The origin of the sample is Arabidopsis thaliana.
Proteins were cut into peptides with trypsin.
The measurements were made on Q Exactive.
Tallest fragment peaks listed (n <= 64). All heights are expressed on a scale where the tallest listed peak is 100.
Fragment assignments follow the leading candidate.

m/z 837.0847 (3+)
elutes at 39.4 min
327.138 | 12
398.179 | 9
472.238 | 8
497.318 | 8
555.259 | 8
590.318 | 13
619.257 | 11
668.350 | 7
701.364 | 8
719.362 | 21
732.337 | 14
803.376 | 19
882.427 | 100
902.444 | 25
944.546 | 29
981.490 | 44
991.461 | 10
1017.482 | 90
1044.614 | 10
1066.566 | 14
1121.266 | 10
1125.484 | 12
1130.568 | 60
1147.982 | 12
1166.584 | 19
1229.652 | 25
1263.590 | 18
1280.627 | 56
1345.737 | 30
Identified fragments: y5 at 590.318, y6 at 719.362, y7 at 882.427, y8 at 981.490, y10 at 1166.584, y11 at 1280.627, b6 at 619.257, b7 at 732.337, b8 at 803.376, b9 at 902.444, b10 at 1017.482, b11 at 1130.568, b12 at 1229.652, y6-H2O at 701.364, y11-NH3 at 1263.590, b7-CH4SO at 668.350, b11-CH4SO at 1066.566
Candidates: {"LGPGM[+15.9949]M[+15.9949]IAVDLVNGQVYENTEVK": "confident, 98%"}
Modified residues: oxidation on M5 and oxidation on M6; Monoisotopic mass: 2508.2240 Da; Mass error: +3.3 ppm; Explained intensity: 77%; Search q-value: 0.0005